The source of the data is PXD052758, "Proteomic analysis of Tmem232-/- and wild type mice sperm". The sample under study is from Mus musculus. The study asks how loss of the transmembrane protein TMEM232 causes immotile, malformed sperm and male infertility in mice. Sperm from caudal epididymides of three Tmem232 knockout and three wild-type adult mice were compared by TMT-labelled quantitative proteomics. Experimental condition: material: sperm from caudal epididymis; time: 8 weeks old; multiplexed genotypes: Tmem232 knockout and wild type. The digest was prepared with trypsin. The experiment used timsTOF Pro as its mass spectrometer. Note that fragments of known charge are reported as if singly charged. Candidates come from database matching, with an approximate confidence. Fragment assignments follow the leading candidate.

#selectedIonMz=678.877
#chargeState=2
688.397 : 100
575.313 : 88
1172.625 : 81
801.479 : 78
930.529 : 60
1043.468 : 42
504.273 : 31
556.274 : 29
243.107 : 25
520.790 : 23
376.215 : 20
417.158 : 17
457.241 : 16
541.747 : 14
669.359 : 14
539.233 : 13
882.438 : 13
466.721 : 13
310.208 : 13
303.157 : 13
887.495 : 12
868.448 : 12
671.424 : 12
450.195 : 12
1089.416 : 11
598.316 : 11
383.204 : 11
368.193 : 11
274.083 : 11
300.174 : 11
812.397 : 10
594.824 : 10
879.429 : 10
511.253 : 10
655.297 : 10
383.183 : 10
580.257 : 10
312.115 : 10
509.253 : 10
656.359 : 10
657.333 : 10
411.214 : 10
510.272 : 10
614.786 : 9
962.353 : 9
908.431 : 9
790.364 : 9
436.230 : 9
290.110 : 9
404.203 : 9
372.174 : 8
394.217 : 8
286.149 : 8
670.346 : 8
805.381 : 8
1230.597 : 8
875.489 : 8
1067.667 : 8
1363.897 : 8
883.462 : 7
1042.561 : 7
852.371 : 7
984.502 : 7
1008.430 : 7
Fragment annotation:
243.107: int(GGQ)
376.215: y3+
504.273: y4+
520.790: y9-H2O++
556.274: b6+
575.313: y5+
669.359: b7+
688.397: y6+
801.479: y7+
930.529: y8+
1172.625: y11+
Candidate peptides:
1) IAGGQELLAQTQK (firm)
Modifications: none
Calculated mass: 1355.7409 Da
Cleavages seen: 7 of 12
Source protein: Protein transport protein Sec31A (Sec31a, Q3UPL0)
Order taken from the database: I1-A2, G3-Q5, T11-K13